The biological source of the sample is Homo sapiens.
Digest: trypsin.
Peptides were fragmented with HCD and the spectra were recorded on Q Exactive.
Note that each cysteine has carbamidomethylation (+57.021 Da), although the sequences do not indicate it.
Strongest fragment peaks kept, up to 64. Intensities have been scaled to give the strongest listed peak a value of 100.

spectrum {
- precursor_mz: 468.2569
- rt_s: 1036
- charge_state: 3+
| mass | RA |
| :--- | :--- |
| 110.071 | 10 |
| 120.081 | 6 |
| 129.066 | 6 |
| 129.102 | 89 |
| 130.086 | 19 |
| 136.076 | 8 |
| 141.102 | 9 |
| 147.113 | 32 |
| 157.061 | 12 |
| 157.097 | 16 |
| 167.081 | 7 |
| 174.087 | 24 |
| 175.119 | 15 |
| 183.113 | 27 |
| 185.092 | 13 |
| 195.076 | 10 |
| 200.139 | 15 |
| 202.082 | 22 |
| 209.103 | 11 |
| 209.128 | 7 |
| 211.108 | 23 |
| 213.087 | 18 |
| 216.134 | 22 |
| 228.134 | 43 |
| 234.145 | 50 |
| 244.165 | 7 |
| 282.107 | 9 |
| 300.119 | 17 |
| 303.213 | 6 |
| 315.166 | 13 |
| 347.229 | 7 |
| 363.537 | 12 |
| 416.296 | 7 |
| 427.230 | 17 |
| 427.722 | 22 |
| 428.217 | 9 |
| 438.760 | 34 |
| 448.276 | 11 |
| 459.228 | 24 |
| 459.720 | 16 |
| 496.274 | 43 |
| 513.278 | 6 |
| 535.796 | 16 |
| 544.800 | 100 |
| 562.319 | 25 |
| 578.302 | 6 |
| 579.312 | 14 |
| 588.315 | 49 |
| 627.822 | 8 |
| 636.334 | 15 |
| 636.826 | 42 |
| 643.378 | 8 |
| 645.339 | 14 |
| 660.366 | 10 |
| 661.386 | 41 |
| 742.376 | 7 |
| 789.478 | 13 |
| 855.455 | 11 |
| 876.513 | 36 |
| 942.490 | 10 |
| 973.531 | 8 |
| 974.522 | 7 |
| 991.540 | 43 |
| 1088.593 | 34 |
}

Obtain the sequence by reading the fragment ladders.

Precursor record: m/z 468.2569 | charge 3+ | neutral mass 1401.749 Da.

y ions: C-terminus first, starting mass water plus a proton (19.018):
y1 147.113: +128.095 = K
y2 234.145: +87.032 = S
y3 347.229: +113.084 = L/I
y4 448.276: +101.047 = T
y5 562.319: +114.043 = N
y6 661.386: +99.067 = V
y7 789.478: +128.092 = K
y8 876.513: +87.035 = S
y9 991.540: +115.027 = a gap consistent with D
y10 1088.593: +97.053 = P
Beyond the last y ion, up to the whole peptide (MH+): 314.16 = perhaps K + W (order unknown)

b fragments, read from the N-terminus, starting with one proton (1.007):
b2 228.134: +227.127 = perhaps A + R, or L/I + N, or Q + V (order unknown)
b3 315.166: +87.032 = S
b? 742.376: +427.210 = a gap of unknown composition

Sequence with mass gaps: [gap 227.127]SP[gap 115.027]SKVNTLSK. I and L are not distinguished.

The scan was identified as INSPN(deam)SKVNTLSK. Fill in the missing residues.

Gap 227.127 -> IN (227.127)
Gap 115.027 -> N(deam) (115.027)
Total: 1401.746 Da calculated, 1401.749 Da from the precursor.

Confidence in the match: 99%
Peak assignments: 147.11 y1, 234.15 y2, 347.23 y3, 448.28 y4, 562.32 y5, 661.39 y6, 789.48 y7, 876.51 y8, 438.76 y8(2+), 991.54 y9, 496.27 y9(2+), 1088.59 y10, 544.80 y10(2+), 363.54 y10(3+), 588.32 y11(2+), 645.34 y12(2+), 228.13 b2, 315.17 b3, 742.38 b7, 129.10 y1-H2O, 130.09 y1-NH3, 216.13 y2-H2O, 643.38 y6-H2O, 973.53 y9-H2O, 974.52 y9-NH3, 535.80 y10-H2O(2+), 579.31 y11-H2O(2+), 636.33 y12-H2O(2+), 636.83 y12-NH3(2+), 211.11 b2-NH3, 200.14 a2, 157.10 internal SP-CO, 167.08 internal SP-H2O, 174.09 internal NS-CO, 185.09 internal SP, 202.08 internal NS, 213.09 internal PN(deam), 282.11 internal SPN(deam)-H2O, 300.12 internal SPN(deam), 428.22 internal PN(deam)SK